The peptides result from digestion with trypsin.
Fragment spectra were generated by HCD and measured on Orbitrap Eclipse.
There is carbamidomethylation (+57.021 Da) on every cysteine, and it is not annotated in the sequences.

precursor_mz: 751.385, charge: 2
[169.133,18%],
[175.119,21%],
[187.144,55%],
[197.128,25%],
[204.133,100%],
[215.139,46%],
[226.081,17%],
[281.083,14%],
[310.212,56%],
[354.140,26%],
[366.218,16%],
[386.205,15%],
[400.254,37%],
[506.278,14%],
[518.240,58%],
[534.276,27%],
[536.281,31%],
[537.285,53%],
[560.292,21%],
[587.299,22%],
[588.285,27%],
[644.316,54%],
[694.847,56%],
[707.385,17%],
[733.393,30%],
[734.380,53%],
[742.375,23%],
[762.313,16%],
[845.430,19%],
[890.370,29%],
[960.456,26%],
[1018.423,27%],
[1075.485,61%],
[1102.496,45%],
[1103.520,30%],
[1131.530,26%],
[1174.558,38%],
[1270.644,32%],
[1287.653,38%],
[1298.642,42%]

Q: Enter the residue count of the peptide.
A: A total of 13 residues.

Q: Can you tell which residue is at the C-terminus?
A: Lysine, symbol K.

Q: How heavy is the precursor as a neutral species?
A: With 1.00728 as the proton mass, (m/z − 1.00728) × 2 = 1500.755 Da.

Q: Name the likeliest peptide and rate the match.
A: ITLVDDRECPVGK
Estimated confidence: high

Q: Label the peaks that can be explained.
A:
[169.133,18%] ?,
[175.119,21%] ?,
[187.144,55%] a(2),
[197.128,25%] b(2)-H2O,
[204.133,100%] y(2),
[215.139,46%] b(2),
[226.081,17%] ?,
[281.083,14%] ?,
[310.212,56%] b(3)-H2O,
[354.140,26%] ?,
[366.218,16%] ?,
[386.205,15%] ?,
[400.254,37%] y(4),
[506.278,14%] ?,
[518.240,58%] ?,
[534.276,27%] ?,
[536.281,31%] ?,
[537.285,53%] ?,
[560.292,21%] y(5),
[587.299,22%] ?,
[588.285,27%] ?,
[644.316,54%] y(11)++,
[694.847,56%] y(12)++,
[707.385,17%] ?,
[733.393,30%] ?,
[734.380,53%] ?,
[742.375,23%] prec-H2O++,
[762.313,16%] ?,
[845.430,19%] y(7),
[890.370,29%] ?,
[960.456,26%] y(8),
[1018.423,27%] ?,
[1075.485,61%] y(9),
[1102.496,45%] ?,
[1103.520,30%] ?,
[1131.530,26%] ?,
[1174.558,38%] y(10),
[1270.644,32%] a(11),
[1287.653,38%] y(11),
[1298.642,42%] b(11)

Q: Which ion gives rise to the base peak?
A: That's y(2) at m/z 204.133, in other words the last 2 residues (GK), charge 1+.

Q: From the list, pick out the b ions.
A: b2 and b11.